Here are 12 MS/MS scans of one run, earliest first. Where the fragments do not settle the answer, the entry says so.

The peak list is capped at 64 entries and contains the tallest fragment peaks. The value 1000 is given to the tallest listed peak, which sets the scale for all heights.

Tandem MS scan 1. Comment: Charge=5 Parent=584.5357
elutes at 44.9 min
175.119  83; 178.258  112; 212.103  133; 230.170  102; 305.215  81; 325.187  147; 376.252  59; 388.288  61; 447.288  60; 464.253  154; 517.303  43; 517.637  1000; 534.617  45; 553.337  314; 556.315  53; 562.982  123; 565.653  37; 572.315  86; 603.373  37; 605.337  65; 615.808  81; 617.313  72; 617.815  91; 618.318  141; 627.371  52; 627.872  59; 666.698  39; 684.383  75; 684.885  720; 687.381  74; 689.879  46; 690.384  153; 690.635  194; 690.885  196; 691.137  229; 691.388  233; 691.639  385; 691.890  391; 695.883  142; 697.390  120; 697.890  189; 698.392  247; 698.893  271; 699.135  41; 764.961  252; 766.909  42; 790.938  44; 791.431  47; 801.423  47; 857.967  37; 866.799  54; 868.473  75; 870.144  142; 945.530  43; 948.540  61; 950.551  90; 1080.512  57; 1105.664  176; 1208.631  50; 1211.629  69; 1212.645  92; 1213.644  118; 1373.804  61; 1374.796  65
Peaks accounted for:
y1	175.119
tag ion	305.215
b1	376.252
b2	447.288
y7++	553.337
b7++	627.371
b7++ isotope	627.872
b8++	695.883
y11++	764.961
b10++	801.423
b11++	857.967
y7	1105.664
Possible identities:
- [TMTpro]-AASGTK[TMTpro]EDPNLVPSISNK[TMTpro]R with a sodium ion in place of a proton (+21.982 Da); the site is not settled (prob. 40%)
Observed mass: 2917.642 Da

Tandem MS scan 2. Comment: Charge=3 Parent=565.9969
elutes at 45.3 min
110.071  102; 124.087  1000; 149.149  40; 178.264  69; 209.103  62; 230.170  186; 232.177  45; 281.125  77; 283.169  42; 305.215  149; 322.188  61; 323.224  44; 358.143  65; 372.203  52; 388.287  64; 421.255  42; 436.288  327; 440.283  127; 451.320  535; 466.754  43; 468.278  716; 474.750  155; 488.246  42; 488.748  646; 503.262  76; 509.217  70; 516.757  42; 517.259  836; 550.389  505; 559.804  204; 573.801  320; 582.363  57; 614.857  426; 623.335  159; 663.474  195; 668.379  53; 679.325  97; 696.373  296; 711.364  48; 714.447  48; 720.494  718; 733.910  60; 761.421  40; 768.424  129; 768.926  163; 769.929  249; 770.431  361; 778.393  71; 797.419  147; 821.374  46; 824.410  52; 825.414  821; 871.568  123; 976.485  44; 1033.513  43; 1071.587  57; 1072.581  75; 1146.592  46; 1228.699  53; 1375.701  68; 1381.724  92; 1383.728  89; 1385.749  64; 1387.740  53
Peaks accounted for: none
Possible identities: no reliable match
Observed mass: 1694.969 Da

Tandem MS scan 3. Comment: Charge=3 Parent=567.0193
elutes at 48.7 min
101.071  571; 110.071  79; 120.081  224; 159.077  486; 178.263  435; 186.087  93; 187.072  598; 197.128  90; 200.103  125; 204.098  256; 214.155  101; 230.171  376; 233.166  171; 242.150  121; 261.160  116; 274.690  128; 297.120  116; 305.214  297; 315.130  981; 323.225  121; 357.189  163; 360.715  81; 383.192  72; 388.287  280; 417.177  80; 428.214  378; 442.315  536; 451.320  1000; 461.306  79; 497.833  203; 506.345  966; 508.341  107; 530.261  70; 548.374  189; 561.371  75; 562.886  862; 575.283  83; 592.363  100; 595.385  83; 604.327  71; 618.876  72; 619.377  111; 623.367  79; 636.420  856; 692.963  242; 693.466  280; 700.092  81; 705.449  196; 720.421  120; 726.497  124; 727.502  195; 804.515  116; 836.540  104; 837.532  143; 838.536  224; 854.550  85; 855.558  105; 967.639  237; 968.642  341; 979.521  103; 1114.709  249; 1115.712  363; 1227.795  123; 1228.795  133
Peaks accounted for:
immonium Q	101.071
immonium F	120.081
a2	159.077
b2	187.072
int. AQ	200.103
int. QL-CO	214.155
int. LF-CO	233.166
int. QL	242.150
int. LF	261.160
b3-H2O	297.120
tag ion	305.214
b3	315.130
b4	428.214
y2++	442.315
y1	451.320
y3-NH3++	497.833
y3++	506.345
int. QK[TMTpro]	561.371
y4++	562.886
b5	575.283
y5++	636.420
y6++	692.963
y6++ isotope	693.466
Possible identities:
- DAQLFIQK[TMTpro]K[TMTpro] (prob. 99%)
Modified residues: a TMTpro tag on K8 and a TMTpro tag on K9 | Precursor error: +2.1 ppm | Backbone bonds with an ion: 7 of 8 | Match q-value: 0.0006 | Observed mass: 1698.036 Da

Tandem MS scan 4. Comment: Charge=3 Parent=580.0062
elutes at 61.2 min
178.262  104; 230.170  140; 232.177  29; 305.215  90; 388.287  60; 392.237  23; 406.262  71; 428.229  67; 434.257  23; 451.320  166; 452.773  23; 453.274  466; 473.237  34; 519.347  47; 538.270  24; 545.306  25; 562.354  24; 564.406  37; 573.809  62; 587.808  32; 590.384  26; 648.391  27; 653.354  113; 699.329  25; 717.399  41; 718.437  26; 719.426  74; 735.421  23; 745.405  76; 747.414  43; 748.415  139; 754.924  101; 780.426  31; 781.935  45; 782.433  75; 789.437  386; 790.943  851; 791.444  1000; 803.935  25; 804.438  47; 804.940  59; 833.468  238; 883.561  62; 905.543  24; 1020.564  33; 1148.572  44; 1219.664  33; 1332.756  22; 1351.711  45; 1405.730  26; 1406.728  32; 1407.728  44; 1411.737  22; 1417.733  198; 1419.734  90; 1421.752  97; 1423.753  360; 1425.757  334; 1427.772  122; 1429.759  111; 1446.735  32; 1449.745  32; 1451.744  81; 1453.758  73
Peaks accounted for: none
Possible identities: no confident match
Observed mass: 1736.997 Da

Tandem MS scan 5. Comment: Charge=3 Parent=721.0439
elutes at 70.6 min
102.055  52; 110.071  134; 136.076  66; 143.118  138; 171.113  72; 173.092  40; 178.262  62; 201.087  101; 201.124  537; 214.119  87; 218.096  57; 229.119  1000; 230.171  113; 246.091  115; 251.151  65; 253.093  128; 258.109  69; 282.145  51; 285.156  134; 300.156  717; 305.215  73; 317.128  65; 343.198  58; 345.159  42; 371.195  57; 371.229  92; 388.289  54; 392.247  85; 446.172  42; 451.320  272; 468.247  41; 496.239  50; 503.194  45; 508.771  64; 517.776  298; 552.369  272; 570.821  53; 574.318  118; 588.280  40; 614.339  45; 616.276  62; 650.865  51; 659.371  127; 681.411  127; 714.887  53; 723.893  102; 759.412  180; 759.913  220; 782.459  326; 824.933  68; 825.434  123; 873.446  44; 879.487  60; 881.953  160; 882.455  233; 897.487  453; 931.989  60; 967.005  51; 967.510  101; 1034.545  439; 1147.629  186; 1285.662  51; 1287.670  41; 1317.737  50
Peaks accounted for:
immonium E	102.055
immonium H	110.071
int. AV-CO	143.118
int. AV	171.113
int. EA-CO	173.092
int. EA	201.087
a2	201.124
int. VN	214.119
int. NM-CO	218.096
b2	229.119
int. NM	246.091
int. IH	251.151
int. HD	253.093
int. AEG	258.109
b3-H2O	282.145
int. AVN	285.156
b3	300.156
tag ion	305.215
int. NMA	317.128
int. VNM	345.159
int. AEGI	371.195
int. NMAE	446.172
y1	451.320
b5-NH3	496.239
y6-H2O++	508.771
y6++	517.776
y2	552.369
y7++	574.318
y9++	659.371
y3	681.411
y10-H2O++	714.887
y10++	723.893
y11++	759.412
y11++ isotope	759.913
y4	782.459
y12++	824.933
y12++ isotope	825.434
y13-NH3++	873.446
y13++	881.953
y13++ isotope	882.455
y5	897.487
y15++	967.005
y15++ isotope	967.510
y6	1034.545
y7	1147.629
y9	1317.737
Possible identities:
- VEAVNMAEGIIHDTETK[TMTpro] (prob. 99%)
Modified residues: a TMTpro tag on K17 | Precursor error: +1.9 ppm | Backbone bonds with an ion: 14 of 16 | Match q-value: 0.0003 | Observed mass: 2160.110 Da

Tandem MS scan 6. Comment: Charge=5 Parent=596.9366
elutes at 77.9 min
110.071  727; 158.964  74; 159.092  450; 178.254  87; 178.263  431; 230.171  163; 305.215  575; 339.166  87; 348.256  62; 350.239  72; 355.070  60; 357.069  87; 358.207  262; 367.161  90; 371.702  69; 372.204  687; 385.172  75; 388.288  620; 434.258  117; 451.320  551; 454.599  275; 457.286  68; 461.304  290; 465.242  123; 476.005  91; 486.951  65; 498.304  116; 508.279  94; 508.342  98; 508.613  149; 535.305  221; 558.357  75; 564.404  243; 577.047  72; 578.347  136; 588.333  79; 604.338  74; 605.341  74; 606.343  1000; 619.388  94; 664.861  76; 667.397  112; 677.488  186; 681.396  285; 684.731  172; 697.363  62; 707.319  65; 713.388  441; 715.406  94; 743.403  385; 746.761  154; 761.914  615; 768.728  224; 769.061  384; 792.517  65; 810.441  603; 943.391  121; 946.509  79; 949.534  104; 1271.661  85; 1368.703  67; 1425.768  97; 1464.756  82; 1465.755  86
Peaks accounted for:
immonium H	110.071
immonium W	159.092
tag ion	305.215
b4++	372.204
b1	434.258
y1	451.320
b6+++	454.599
y5++	457.286
b5++	465.242
b7+++	486.951
b2	535.305
y2	564.404
a3	578.347
b3-H2O	588.333
b3	606.343
int. WK[TMTpro]	619.388
y8++	664.861
y3	677.488
b6++	681.396
y12+++	684.731
int. PPPWND	707.319
y9++	713.388
a4	715.406
b4	743.403
y13+++	746.761
y10++	761.914
b14+++	768.728
b14+++ isotope	769.061
y11++	810.441
y9	1425.768
Possible identities:
- [TMTpro]-ETAHWK[TMTpro]PPPWNDVDILK[TMTpro] with a sodium ion in place of a proton (+21.982 Da) (unlocalised) (prob. 90%)
Observed mass: 2979.647 Da

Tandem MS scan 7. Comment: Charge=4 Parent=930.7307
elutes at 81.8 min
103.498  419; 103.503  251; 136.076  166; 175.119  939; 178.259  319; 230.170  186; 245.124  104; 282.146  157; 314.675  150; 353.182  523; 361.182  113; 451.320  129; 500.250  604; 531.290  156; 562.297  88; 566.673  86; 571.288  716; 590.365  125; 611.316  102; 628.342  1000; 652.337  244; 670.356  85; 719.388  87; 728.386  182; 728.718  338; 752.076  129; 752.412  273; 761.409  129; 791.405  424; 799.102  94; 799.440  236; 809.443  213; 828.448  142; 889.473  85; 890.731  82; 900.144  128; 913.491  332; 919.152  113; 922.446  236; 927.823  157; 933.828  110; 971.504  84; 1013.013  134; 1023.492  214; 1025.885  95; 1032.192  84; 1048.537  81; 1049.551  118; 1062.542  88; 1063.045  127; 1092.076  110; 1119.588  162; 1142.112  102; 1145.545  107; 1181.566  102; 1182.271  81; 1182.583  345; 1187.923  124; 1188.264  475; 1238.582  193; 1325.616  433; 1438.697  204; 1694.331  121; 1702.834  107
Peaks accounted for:
immonium Y	136.076
y1	175.119
y6++	314.675
y3	361.182
y5	531.290
y6-NH3	611.316
y6	628.342
b13+++	728.386
b13+++ isotope	728.718
b14+++	761.409
y7	791.405
b15+++	799.102
b15+++ isotope	799.440
y8	922.446
y23+++	933.828
y9	1023.492
b13++	1092.076
y11	1181.566
y12	1238.582
y13	1325.616
y14	1438.697
Possible identities:
- [TMTpro]-C[Carbamidomethyl]DIDIRK[TMTpro]DLYAN[Ammonia-loss]NVLSGGTTMYPGIADR (prob. 35%)
- [TMTpro]-C[Carbamidomethyl]DIDIRK[TMTpro]DLYANN[Ammonia-loss]VLSGGTTMYPGIADR (prob. 35%)
The site of the modification is ambiguous.
Observed mass: 3718.894 Da

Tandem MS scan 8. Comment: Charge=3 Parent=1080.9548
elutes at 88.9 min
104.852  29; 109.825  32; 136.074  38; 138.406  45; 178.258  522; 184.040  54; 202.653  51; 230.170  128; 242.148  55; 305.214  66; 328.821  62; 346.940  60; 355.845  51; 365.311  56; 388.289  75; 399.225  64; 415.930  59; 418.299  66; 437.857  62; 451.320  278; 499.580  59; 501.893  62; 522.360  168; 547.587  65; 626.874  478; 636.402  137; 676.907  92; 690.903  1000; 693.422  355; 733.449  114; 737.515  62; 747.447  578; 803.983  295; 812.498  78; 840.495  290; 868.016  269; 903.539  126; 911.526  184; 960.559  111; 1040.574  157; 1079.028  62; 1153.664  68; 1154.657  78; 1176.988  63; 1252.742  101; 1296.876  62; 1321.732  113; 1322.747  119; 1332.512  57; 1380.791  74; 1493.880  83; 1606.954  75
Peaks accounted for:
int. QI	242.148
tag ion	305.214
y1	451.320
y2	522.360
b6++	626.874
y3	636.402
b7++	690.903
y4	693.422
b1	737.515
b8++	747.447
b9++	803.983
y5	840.495
b10++	868.016
b11++	903.539
y6	911.526
b12++	960.559
y7	1040.574
y8	1153.664
y8 isotope	1154.657
b6	1252.742
y10	1321.732
y10 isotope	1322.747
b7	1380.791
b8	1493.880
b9	1606.954
Possible identities:
- [TMTpro]-K[TMTpro]GTLEDQIIQANPALEAFGNAK[TMTpro] (prob. 99%)
Modified residues: a TMTpro tag on the N-terminus, a TMTpro tag on K1 and a TMTpro tag on K22 | Precursor error: +2.8 ppm | Backbone bonds with an ion: 16 of 21 | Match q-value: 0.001 | Observed mass: 3239.843 Da

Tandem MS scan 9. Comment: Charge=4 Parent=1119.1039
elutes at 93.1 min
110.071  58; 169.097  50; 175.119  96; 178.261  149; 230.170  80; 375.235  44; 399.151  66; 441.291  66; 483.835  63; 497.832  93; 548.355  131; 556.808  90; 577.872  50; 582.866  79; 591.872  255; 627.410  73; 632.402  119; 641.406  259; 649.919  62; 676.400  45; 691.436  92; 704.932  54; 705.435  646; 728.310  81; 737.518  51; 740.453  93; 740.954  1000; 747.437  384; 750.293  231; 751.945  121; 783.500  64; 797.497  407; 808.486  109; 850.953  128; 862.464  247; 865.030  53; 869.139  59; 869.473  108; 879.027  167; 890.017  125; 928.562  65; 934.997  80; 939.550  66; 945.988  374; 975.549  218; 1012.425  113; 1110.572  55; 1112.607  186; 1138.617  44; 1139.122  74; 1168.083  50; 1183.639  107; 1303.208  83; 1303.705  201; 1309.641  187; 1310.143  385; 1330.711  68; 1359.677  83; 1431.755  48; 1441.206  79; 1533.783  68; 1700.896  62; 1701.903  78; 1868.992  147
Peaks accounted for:
immonium H	110.071
int. PA	169.097
y1	175.119
y3	375.235
int. PADD	399.151
b3++	441.291
b4++	497.832
b5++	548.355
y10++	556.808
b6-H2O++	582.866
b6++	591.872
b7-H2O++	632.402
b7++	641.406
y6	676.400
b8++	705.435
b1	737.518
b9++	740.954
y7	747.437
b10++	797.497
y16++	850.953
y8	862.464
b11++	879.027
b12++	928.562
y18++	934.997
y9	975.549
y21++	1110.572
y10	1112.607
y22++	1168.083
y11	1183.639
b19++	1303.208
b19++ isotope	1303.705
y25++	1309.641
y25++ isotope	1310.143
y12	1330.711
y13	1431.755
y16	1700.896
y16 isotope	1701.903
y18	1868.992
Possible identities:
- [TMTpro]-K[TMTpro]GSITSVQAIYVPADDLTDPAPATTFAHLDATTVLSR + a sodium ion in place of a proton (+21.982 Da) (site open) (prob. 90%)
Observed mass: 4472.386 Da

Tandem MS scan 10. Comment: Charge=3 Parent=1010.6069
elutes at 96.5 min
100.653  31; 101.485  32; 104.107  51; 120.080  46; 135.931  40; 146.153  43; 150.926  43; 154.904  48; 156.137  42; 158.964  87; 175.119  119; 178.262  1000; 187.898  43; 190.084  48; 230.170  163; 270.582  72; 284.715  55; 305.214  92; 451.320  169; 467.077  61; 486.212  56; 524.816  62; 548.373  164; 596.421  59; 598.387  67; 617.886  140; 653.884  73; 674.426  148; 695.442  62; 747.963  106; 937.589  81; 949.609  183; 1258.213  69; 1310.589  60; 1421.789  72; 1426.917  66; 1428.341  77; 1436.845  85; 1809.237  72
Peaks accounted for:
immonium F	120.080
y1	175.119
tag ion	305.214
b6++	617.886
y9++	653.884
b7++	674.426
b8++	747.963
b3	937.589
y6	949.609
y10	1421.789
Possible identities:
- [TMTpro]-EK[TMTpro]APSIIFIDELDAIGTK[TMTpro]R at M+1 (prob. 90%)
Modified residues: a TMTpro tag on the N-terminus, a TMTpro tag on K2 and a TMTpro tag on K18 | Backbone bonds with an ion: 8 of 18 | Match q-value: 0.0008 | Observed mass: 3028.799 Da (M+1 peak)

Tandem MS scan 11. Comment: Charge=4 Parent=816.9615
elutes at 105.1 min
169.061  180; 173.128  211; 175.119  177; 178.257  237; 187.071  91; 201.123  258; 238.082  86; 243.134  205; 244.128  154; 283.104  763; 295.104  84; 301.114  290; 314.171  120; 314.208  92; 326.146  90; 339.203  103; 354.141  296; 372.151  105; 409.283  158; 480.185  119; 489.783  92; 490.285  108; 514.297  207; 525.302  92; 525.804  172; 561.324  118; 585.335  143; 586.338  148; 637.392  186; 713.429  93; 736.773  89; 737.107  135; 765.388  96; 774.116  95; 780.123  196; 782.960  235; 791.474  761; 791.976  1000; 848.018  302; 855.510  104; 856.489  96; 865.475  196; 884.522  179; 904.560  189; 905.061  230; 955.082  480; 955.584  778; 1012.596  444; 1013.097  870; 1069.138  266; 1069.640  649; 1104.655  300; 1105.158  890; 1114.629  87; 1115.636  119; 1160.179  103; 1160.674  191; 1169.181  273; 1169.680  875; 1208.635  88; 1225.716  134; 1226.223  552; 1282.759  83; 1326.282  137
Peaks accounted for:
b2-H2O	169.061
y1	175.119
b2	187.071
int. SGV	244.128
b3-H2O	283.104
b3	301.114
int. LEA	314.171
int. SLL	314.208
b4-H2O	354.141
b4	372.151
y4++	409.283
y17+++	736.773
y17+++ isotope	737.107
y11-NH3++	782.960
y11++	791.474
y11++ isotope	791.976
y12++	848.018
y13++	904.560
y13++ isotope	905.061
y14++	955.082
y14++ isotope	955.584
y15++	1012.596
y15++ isotope	1013.097
y16++	1069.138
y16++ isotope	1069.640
y17++	1104.655
y18-H2O++	1160.179
y18-NH3++	1160.674
y18++	1169.181
y19++	1225.716
Possible identities:
- EGNASGVSLLEALDTILPPTRPTDK[TMTpro]PLR (prob. 99%)
Modified residues: a TMTpro tag on K25 | Precursor error: +3.6 ppm | Backbone bonds with an ion: 14 of 27 | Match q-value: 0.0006 | Observed mass: 3263.817 Da

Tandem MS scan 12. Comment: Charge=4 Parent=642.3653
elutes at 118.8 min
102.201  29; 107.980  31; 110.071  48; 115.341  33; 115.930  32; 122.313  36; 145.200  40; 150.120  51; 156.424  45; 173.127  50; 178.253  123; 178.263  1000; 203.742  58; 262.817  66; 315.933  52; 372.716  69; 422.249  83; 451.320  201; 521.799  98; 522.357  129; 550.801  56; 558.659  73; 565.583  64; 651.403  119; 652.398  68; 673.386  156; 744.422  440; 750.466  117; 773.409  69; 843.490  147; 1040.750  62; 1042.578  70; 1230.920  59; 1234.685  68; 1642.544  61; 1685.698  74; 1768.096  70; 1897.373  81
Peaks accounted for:
y1	451.320
y2	522.357
y3	651.403
b4	673.386
b5	744.422
y4	750.466
b6	843.490
b8	1042.578
Possible identities:
- [TMTpro]-S[Dehydrated]GELAVQALDQFATVVEAK[TMTpro] (prob. 20%)
- [TMTpro]-SGE[Dehydrated]LAVQALDQFATVVEAK[TMTpro] (prob. 20%)
The site of the modification is ambiguous.
Observed mass: 2565.432 Da

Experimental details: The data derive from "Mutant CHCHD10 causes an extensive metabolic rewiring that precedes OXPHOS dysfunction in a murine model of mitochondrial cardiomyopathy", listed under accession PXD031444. Material from Mus musculus was analysed. Sample details: material: heart. enzyme=trypsin. Acquired on Orbitrap Fusion Lumos with HCD.